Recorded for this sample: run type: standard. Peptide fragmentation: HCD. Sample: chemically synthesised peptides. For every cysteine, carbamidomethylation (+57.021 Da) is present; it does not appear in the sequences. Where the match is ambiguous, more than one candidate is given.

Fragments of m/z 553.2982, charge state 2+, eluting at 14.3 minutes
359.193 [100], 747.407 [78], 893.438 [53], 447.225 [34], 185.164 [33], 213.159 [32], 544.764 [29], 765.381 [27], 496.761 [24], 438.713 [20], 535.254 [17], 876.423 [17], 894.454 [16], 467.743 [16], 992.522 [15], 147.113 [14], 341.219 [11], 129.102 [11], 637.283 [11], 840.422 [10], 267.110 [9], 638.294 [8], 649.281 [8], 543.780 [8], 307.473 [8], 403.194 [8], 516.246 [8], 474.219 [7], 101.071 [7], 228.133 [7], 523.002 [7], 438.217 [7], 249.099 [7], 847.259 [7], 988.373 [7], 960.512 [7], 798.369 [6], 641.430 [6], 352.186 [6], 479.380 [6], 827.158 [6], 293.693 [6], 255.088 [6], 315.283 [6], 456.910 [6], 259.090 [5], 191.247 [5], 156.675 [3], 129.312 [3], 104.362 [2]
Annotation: 101.071 Q immonium, 129.102 y1-H2O, 147.113 y1, 185.164 a2, 213.159 b2, 228.133 VQ internal, 341.219 b3, 359.193 y3, 438.217 y7-H2O(2+), 438.713 y7-NH3(2+), 447.225 y7(2+), 474.219 y4, 496.761 y8(2+), 535.254 QKYD internal, 637.283 y5, 747.407 b6, 765.381 y6, 876.423 y7-NH3, 893.438 y7, 992.522 y8
Top hit: IVQKYDPDK, 0.99
Chemical formula: C50H80N12O16
Calculated monoisotopic mass: 1104.5815 Da
Explained intensity: 69%
Bonds covered: 7 of 8
Neutral mass: 1104.582 Da